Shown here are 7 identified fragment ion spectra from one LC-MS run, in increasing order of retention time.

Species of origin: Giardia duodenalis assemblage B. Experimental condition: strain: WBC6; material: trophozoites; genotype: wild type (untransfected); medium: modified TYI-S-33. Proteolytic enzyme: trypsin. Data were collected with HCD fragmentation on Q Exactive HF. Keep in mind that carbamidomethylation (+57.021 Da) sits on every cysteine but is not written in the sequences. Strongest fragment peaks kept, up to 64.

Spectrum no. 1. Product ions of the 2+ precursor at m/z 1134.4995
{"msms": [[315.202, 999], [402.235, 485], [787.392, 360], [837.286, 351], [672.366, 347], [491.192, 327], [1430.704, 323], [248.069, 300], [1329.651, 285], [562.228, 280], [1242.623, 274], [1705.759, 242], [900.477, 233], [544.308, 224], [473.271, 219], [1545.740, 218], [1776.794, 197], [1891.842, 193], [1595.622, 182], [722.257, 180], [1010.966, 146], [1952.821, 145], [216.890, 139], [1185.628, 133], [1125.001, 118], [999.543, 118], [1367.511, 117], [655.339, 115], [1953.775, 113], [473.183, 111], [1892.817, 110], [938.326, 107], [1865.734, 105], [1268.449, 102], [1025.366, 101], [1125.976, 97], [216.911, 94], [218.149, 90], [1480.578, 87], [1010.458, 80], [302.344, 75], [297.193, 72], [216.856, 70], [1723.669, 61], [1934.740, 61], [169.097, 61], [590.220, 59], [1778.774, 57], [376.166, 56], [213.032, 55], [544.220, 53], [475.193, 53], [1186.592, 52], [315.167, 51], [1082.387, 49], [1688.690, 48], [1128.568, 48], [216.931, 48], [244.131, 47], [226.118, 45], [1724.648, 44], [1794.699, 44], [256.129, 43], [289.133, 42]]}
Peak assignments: 218.15 -> y2; 315.20 -> y3; 402.24 -> y4; 473.27 -> y5; 544.31 -> y6; 672.37 -> y7; 787.39 -> y8; 900.48 -> y9; 999.54 -> y10; 1128.57 -> y11; 1185.63 -> y12; 1242.62 -> y13; 1329.65 -> y14; 1430.70 -> y15; 1545.74 -> y16; 1705.76 -> y17; 1776.79 -> y18; 1891.84 -> y19; 1010.46 -> y20++; 248.07 -> b2; 376.17 -> b3; 491.19 -> b4; 562.23 -> b5; 722.26 -> b6; 837.29 -> b7; 938.33 -> b8; 1025.37 -> b9; 1082.39 -> b10; 1268.45 -> b12; 1367.51 -> b13; 1480.58 -> b14; 1595.62 -> b15; 1723.67 -> b16; 1794.70 -> b17; 1865.73 -> b18; 1952.82 -> b19; 297.19 -> y3-H2O; 655.34 -> y7-NH3; 473.18 -> b4-H2O; 544.22 -> b5-H2O; 1125.00 -> parent-H2O++; 169.10 -> int(PA); 244.13 -> int(KD); 256.13 -> int(ASP); 289.13 -> int(CK); 315.17 -> int(KDA); 475.19 -> int(CKDA); 1010.97 -> y20++ iso1
Shortlist:
#1 SCKDACDTSGGEVIDQAASPAK at M+1 (confidence 99%)
Modifications: only the fixed ones | Formula: C89H147N27O38S2 | Residues whose order the peaks leave open: S1-C2, A21-K22

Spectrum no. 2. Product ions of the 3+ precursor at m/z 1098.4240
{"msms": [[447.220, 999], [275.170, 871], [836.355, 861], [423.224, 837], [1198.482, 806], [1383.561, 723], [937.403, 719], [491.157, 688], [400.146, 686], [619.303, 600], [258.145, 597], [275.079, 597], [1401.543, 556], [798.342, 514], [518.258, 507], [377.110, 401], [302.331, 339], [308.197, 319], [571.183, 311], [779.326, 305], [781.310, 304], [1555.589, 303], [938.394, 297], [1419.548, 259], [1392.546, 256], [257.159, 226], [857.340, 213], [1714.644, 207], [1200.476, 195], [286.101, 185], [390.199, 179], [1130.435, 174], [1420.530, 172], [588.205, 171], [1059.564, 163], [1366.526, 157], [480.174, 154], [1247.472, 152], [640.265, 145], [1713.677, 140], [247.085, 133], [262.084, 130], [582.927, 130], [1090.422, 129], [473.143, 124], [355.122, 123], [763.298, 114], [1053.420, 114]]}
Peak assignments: 275.17 -> y2; 390.20 -> y3; 447.22 -> y4; 518.26 -> y5; 619.30 -> y6; 779.33 -> y7; 836.36 -> y8; 937.40 -> y9; 1198.48 -> y11; 1383.56 -> y13; 1555.59 -> y15; 1713.68 -> y17; 857.34 -> y17++; 1401.54 -> y27++; 377.11 -> b3; 491.16 -> b4; 588.21 -> b5; 798.34 -> b7; 1130.44 -> b10; 257.16 -> y2-H2O; 258.15 -> y2-NH3; 1366.53 -> y13-NH3; 1392.55 -> y27-H2O++; 473.14 -> b4-H2O; 571.18 -> b5-NH3; 781.31 -> b7-NH3; 247.09 -> int(CN-CO); 262.08 -> int(TC); 275.08 -> int(CN); 308.20 -> int(PPI); 423.22 -> int(PPID)
Shortlist:
#1 TDCNPPIDGCSTCTGTGDGQTCTGCTAGDQK at M+1 (confidence 99%)
Modifications: only the fixed ones | Formula: C123H198N40O56S5 | Residues whose order the peaks leave open: T1-C3, P6-I7, D8-C10, S11-T14, G15-T16, G17-D18, G19-Q20, T21-C22, Q30-K31

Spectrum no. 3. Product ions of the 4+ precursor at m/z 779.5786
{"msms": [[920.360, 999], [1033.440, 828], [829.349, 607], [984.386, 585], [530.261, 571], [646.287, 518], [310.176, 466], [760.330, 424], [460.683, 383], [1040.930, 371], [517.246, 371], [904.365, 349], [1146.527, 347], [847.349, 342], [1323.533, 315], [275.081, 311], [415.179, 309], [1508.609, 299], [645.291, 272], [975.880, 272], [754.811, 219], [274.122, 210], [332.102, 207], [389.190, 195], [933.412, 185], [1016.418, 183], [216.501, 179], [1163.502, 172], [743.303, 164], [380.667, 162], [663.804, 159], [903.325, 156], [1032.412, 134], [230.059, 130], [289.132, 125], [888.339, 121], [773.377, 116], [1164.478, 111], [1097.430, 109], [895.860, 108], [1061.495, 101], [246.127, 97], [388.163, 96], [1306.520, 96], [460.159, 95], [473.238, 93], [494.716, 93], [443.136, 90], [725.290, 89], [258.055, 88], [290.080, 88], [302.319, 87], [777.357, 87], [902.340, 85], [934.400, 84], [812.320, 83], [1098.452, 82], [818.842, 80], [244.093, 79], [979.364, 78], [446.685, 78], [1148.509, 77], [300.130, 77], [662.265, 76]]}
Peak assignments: 310.18 -> y2; 473.24 -> y3; 530.26 -> y4; 645.29 -> y5; 773.38 -> y6; 933.41 -> y7; 1163.50 -> y9; 1323.53 -> y10; 662.27 -> y10++; 1508.61 -> y12; 754.81 -> y12++; 818.84 -> y13++; 847.35 -> y14++; 904.37 -> y15++; 984.39 -> y16++; 1040.93 -> y17++; 289.13 -> b2; 517.25 -> b4; 646.29 -> b5; 760.33 -> b6; 380.67 -> b6++; 920.36 -> b7; 460.68 -> b7++; 1033.44 -> b8; 1146.53 -> b9; 1306.52 -> y10-NH3; 895.86 -> y15-NH3++; 975.88 -> y16-NH3++; 1032.41 -> y17-NH3++; 743.30 -> b6-NH3; 902.34 -> b7-H2O; 903.33 -> b7-NH3; 1016.42 -> b8-NH3; 244.09 -> int(EN); 246.13 -> int(CL-CO); 274.12 -> int(CL); 275.08 -> int(NC); 290.08 -> int(CE); 300.13 -> int(NGQ); 332.10 -> int(CNG); 388.16 -> int(NCL); 460.16 -> int(CNGQ)
Shortlist:
#1 KCEVENCLLCNGQGQCETCKDGYYK at M+2 (confidence 99%)
Modifications: only the fixed ones | Formula: C125H197N37O46S5 | Residues whose order the peaks leave open: K1-C2, E3-V4, G14-Q15, E17-T18, Y24-K25

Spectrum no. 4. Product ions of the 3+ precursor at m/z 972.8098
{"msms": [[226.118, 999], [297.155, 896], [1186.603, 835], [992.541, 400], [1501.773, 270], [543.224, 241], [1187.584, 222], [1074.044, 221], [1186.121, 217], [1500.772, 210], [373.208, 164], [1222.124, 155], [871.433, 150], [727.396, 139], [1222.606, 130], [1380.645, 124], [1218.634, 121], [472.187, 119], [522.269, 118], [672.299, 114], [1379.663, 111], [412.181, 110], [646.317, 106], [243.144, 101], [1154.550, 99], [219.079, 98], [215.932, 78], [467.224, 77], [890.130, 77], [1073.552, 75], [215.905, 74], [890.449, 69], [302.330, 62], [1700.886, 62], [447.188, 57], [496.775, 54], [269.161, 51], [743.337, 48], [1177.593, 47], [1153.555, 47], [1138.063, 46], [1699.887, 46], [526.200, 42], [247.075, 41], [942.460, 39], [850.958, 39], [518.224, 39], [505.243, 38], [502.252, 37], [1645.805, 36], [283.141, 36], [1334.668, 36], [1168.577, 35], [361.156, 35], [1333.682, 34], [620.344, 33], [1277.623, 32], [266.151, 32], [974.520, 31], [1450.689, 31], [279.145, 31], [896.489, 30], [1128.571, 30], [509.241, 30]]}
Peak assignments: 373.21 -> y3; 502.25 -> y4; 727.40 -> y6; 992.54 -> y9; 496.78 -> y9++; 1218.63 -> y11; 1333.68 -> y12; 1501.77 -> y14; 1700.89 -> y16; 850.96 -> y16++; 1074.04 -> y20++; 1138.06 -> y22++; 1186.60 -> y23++; 1222.12 -> y24++; 1334.67 -> y26++; 247.08 -> b2; 472.19 -> b4; 543.22 -> b5; 974.52 -> y9-H2O; 1177.59 -> y23-H2O++; 1277.62 -> y25-NH3++; 526.20 -> b5-NH3; 219.08 -> a2; 226.12 -> int(APG); 266.15 -> int(PPA); 297.16 -> int(PQA); 447.19 -> int(PSFD); 518.22 -> int(PSFDA); 522.27 -> int(PQAPGA); 620.34 -> int(PPAPKE); 646.32 -> int(PSFDAK)
Shortlist:
#1 DMPQAPGAPSFDAKPAN[+0.9840]PEPPAPKEPEK at M+2 (confidence 90%)
Modifications: deamidation on N17 | Formula: C129H196N32O43S | Residues whose order the peaks leave open: D1-M2, P3-Q4, G7-A8, P9-D12, A13-K14, P15-A16, P18-E19, P20-A22, P23-K24, P26-K28

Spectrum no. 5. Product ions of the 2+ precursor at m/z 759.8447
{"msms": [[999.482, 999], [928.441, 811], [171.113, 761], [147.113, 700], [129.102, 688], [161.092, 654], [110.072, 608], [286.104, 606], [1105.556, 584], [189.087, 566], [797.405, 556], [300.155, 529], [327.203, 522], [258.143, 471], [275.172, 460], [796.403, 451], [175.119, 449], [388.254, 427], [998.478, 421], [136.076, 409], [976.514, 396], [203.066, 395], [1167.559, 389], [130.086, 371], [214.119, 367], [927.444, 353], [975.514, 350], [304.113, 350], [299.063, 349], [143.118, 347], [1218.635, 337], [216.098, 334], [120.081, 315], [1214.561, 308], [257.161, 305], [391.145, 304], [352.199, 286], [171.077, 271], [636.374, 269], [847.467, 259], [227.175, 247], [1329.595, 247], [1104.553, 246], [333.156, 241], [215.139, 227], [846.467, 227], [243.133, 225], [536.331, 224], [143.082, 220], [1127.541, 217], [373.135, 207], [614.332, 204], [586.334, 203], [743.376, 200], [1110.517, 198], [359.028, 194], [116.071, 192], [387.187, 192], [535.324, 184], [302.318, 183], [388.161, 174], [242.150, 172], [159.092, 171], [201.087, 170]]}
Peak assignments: 147.11 -> y1; 275.17 -> y2; 388.25 -> y3; 535.32 -> y4; 636.37 -> y5; 796.40 -> y6; 927.44 -> y7; 998.48 -> y8; 189.09 -> b2; 304.11 -> b3; 391.15 -> b4; 129.10 -> y1-H2O; 130.09 -> y1-NH3; 257.16 -> y2-H2O; 258.14 -> y2-NH3; 171.08 -> b2-H2O; 286.10 -> b3-H2O; 373.14 -> b4-H2O; 161.09 -> a2; 120.08 -> F immonium; 536.33 -> y4 iso1; 797.41 -> y6 iso1; 928.44 -> y7 iso1; 999.48 -> y8 iso1
Shortlist:
#1 TSDSQAMCTFLQK at M+2 (confidence 90%)
#2 TSDSQ[+0.9840]AMCTFLQK at M+1 (confidence 10%)
Either deamidation, or the instrument picked a heavier isotope.
Modifications: only the fixed ones | Formula: C62H101N17O23S2 | Residues whose order the peaks leave open: T1-S2

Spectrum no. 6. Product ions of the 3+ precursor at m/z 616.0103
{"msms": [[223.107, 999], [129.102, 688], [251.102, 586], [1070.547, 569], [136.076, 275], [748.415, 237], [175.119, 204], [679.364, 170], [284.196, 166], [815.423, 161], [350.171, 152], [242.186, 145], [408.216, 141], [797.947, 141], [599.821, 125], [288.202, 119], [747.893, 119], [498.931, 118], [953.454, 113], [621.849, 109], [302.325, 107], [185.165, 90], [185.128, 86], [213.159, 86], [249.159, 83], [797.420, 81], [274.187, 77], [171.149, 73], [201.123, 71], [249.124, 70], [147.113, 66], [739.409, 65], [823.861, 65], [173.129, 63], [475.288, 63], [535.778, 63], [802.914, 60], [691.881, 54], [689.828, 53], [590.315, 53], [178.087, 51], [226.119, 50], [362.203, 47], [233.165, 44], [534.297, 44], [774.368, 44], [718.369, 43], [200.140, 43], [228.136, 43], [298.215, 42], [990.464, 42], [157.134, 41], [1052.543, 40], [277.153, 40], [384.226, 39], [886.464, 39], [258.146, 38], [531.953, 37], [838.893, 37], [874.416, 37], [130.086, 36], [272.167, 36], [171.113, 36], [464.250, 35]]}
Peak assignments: 147.11 -> y1; 362.20 -> y3; 475.29 -> y4; 590.32 -> y5; 718.37 -> y6; 815.42 -> y7; 408.22 -> y7++; 886.46 -> y8; 1070.55 -> y10; 535.78 -> y10++; 599.82 -> y11++; 691.88 -> y13++; 251.10 -> b2; 350.17 -> b3; 534.30 -> b5; 129.10 -> y1-H2O; 130.09 -> y1-NH3; 258.15 -> y2-NH3; 797.42 -> y7-H2O; 1052.54 -> y10-H2O; 223.11 -> a2; 157.13 -> int(LA-CO); 173.13 -> int(LS-CO); 185.13 -> int(LA); 185.17 -> int(VL-CO); 201.12 -> int(LS); 213.16 -> int(VL); 226.12 -> int(PQ); 242.19 -> int(LK); 284.20 -> int(VLA); 298.22 -> int(LAL); 384.23 -> int(KPSA); 136.08 -> Y immonium
Shortlist:
#1 SYVLALKPSAPQDLSQK at M+1 (confidence 99%)
Modifications: none | Formula: C83H137N21O26 | Residues whose order the peaks leave open: S1-Y2, P8-S9, S15-Q16

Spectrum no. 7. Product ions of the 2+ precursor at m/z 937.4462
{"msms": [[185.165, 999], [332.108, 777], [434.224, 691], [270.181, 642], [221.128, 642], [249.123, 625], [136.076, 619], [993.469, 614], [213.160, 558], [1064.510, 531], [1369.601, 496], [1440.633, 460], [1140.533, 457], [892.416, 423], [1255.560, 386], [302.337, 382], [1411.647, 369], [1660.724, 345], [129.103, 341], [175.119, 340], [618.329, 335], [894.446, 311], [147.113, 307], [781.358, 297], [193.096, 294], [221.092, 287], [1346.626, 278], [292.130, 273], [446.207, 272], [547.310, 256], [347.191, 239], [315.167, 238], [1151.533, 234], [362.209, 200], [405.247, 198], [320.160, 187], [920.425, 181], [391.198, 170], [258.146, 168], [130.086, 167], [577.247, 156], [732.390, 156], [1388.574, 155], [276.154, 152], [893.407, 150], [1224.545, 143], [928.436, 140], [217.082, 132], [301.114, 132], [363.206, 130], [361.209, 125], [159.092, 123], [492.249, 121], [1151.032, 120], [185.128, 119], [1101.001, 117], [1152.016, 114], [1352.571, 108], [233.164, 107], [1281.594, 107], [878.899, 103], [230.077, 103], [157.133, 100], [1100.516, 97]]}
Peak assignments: 147.11 -> y1; 276.15 -> y2; 347.19 -> y3; 434.22 -> y4; 547.31 -> y5; 732.39 -> y7; 892.42 -> y8; 993.47 -> y9; 1140.53 -> y10; 1369.60 -> y12; 1440.63 -> y13; 1660.72 -> y15; 213.16 -> b2; 270.18 -> b3; 618.33 -> b6; 129.10 -> y1-H2O; 130.09 -> y1-NH3; 258.15 -> y2-H2O; 1352.57 -> y12-NH3; 185.17 -> a2; 928.44 -> parent-NH3++; 157.13 -> int(AL-CO); 185.13 -> int(AL); 193.10 -> int(GY-CO); 221.09 -> int(GY); 221.13 -> int(FT-CO); 230.08 -> int(ND); 249.12 -> int(FT); 292.13 -> int(GYA); 301.11 -> int(AND); 320.16 -> int(VGY); 391.20 -> int(VGYA); 136.08 -> Y immonium
Shortlist:
#1 IVGYANDFTCNALSAEK at M+1 (confidence 99%)
Modifications: only the fixed ones | Formula: C81H125N21O28S | Residues whose order the peaks leave open: I1-V2, N11-A12